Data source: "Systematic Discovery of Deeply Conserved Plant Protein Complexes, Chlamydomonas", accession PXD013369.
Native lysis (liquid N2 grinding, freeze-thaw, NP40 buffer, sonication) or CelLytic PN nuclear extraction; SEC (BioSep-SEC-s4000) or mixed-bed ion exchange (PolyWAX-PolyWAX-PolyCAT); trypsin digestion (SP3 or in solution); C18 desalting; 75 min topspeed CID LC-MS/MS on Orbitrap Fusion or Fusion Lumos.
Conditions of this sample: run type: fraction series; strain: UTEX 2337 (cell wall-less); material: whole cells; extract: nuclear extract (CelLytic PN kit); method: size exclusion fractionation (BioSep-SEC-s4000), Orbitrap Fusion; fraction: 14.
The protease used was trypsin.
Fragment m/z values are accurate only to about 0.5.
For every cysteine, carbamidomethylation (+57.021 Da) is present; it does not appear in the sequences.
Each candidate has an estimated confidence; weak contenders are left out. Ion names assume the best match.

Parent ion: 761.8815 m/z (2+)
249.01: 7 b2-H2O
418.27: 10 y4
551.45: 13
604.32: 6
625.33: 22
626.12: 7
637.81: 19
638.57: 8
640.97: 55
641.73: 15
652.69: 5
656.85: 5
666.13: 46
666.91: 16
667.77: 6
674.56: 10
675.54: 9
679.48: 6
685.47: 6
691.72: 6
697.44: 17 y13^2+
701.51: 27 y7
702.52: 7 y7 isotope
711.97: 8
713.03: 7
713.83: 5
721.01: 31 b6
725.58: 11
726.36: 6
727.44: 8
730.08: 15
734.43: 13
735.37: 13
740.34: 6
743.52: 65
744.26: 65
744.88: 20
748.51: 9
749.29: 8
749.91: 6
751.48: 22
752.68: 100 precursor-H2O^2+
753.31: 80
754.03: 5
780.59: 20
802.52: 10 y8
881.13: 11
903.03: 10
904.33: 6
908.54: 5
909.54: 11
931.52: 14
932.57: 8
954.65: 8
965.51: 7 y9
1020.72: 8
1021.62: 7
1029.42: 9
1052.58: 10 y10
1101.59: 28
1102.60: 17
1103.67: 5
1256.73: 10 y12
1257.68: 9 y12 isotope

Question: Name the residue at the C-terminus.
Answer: Lysine, i.e. K.

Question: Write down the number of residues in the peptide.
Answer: The peptide is 14 residues long.

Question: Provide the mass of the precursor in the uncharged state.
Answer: Taking the proton mass 1.00728 off the m/z and then multiplying by 2 gives 1521.748 Da.

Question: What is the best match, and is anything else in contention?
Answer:
1. EHGM[Oxidation]SYTGLITGLK | 99%

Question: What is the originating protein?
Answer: 50S ribosomal protein L20 (CHLRE_01g052350v5, A8HNL1), residues 62 to 75.

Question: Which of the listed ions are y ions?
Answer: y4, y7, y8, y9, y10, y12 and y13.